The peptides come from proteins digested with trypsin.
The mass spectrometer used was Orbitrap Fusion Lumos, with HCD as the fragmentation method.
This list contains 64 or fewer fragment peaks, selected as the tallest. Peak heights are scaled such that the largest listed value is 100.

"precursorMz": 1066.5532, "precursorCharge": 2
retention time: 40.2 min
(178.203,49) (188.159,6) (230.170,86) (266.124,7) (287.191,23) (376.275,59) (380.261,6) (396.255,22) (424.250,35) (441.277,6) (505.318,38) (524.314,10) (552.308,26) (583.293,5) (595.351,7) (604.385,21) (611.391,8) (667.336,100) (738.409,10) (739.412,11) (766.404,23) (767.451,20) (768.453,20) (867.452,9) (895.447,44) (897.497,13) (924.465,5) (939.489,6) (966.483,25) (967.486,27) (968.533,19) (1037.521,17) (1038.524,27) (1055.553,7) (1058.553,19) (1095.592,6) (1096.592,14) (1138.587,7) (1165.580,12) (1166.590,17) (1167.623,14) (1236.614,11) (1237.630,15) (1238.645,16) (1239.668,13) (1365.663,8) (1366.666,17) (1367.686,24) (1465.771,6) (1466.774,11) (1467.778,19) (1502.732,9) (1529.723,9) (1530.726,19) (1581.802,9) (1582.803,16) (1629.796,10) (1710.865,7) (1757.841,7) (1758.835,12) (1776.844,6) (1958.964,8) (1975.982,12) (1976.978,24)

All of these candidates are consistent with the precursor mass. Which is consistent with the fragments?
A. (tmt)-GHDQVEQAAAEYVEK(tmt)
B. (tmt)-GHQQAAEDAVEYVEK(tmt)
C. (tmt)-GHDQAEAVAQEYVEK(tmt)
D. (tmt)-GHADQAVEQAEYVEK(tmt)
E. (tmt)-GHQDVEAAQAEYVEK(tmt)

Candidate E, (tmt)-GHQDVEAAQAEYVEK(tmt).

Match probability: 99%
Identified fragments: 376.275 (y1), 505.318 (y2), 604.385 (y3), 767.451 (y4), 1095.592 (y7), 1465.771 (y11), 287.191 (b1), 424.250 (b2), 552.308 (b3), 667.336 (b4), 766.404 (b5), 895.447 (b6), 966.483 (b7), 1037.521 (b8), 1165.580 (b9), 583.293 (b9++), 1236.614 (b10), 1365.663 (b11), 396.255 (a2), 524.314 (a3), 738.409 (a5), 867.452 (a6), 266.124 (HQ internal), 230.170 (cleaved tag), 967.486 (b7 isotope), 1166.590 (b9 isotope)